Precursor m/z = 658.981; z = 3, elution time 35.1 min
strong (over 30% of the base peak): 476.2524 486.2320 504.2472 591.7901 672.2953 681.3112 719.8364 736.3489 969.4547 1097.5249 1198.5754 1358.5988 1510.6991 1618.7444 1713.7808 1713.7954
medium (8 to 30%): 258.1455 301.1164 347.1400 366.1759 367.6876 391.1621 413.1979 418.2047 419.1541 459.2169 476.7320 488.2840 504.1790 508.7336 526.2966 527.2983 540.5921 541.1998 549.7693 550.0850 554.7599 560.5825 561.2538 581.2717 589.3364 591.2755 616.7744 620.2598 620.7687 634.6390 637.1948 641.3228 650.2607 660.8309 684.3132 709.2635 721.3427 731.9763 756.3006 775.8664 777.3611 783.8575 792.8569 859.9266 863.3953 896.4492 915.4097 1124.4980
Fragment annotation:
y4 526.2966
y5 641.3228
y8 969.4547
y9 1097.5249
y10 1198.5754
y11 1358.5988
y12(2+) 736.3489
y13 1618.7444
b5 504.2472
b7 777.3611
y2-H2O 258.1455
y10-NH3(2+) 591.2755
y14-H2O 1713.7954
b5-H2O 486.2320
a5 476.2524
int DLH 366.1759
Putative IDs:
  GGELFLC[+57.0215]TQNVDDLHEK, 0.99
PTMs: carbamidomethylation on C7
Formula: C84H131N23O30S
Calculated monoisotopic mass: 1973.9153 Da
Matched intensity: 39%
Protein: NAD-dependent protein deacylase (cobB, Q9A2S6)
Order not fixed by the main ion series: G1-L4, N10-D12, L14-K17

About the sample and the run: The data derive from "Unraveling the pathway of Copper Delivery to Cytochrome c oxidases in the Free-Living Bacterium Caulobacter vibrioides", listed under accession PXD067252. Organism(s): Caulobacter vibrioides NA1000. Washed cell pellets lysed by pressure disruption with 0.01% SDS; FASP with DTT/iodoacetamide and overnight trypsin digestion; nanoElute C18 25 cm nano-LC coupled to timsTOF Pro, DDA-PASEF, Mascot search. Sample details: strain: NA1000; material: whole cells. The enzyme used for digestion was trypsin. Instrument: timsTOF Pro.